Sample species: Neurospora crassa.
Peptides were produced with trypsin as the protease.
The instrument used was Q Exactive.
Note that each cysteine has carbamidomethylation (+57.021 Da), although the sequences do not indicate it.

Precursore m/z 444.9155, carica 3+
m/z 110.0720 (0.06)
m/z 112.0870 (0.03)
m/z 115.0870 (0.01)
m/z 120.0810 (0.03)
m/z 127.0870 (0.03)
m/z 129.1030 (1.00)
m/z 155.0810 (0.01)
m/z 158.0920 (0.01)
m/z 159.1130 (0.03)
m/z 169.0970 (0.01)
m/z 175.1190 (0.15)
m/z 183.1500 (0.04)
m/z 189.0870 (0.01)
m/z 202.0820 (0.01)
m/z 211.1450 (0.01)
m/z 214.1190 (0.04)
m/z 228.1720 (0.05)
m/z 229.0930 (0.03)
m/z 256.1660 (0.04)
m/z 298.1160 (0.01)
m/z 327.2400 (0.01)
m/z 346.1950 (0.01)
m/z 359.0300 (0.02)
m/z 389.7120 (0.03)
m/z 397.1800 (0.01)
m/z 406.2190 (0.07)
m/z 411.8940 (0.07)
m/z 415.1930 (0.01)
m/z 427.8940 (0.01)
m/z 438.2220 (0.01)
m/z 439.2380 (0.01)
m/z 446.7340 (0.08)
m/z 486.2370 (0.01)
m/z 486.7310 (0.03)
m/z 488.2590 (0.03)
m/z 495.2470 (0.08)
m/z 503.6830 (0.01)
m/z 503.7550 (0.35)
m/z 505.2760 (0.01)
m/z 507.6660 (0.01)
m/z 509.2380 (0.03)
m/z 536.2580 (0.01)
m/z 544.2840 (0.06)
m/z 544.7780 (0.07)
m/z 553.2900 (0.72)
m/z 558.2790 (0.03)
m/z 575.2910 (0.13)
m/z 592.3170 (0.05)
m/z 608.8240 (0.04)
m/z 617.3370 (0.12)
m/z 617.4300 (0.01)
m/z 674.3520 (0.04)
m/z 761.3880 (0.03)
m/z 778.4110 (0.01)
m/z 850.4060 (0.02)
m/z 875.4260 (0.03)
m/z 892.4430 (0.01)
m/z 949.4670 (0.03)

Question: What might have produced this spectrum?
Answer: VKVNNSVSSSRR, probability 0.99

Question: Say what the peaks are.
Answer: 175.1190 = y1; 592.3170 = y5; 346.1950 = y6^2+; 778.4110 = y7; 389.7120 = y7^2+; 446.7340 = y8^2+; 503.7550 = y9^2+; 553.2900 = y10^2+; 617.3370 = y11^2+; 411.8940 = y11^3+; 228.1720 = b2; 327.2400 = b3; 158.0920 = y1-NH3; 488.2590 = y4-NH3; 575.2910 = y5-NH3; 674.3520 = y6-NH3; 761.3880 = y7-NH3; 875.4260 = y8-NH3; 438.2220 = y8-NH3^2+; 495.2470 = y9-NH3^2+; 544.2840 = y10-H2O^2+; 544.7780 = y10-NH3^2+; 608.8240 = y11-NH3^2+; 211.1450 = b2-NH3; 406.2190 = b8-NH3^2+; 439.2380 = prec-NH3^3+; 202.0820 = internal NS; 214.1190 = internal VN; 229.0930 = internal NN; 415.1930 = internal VNNS; 112.0870 = imm R-NH3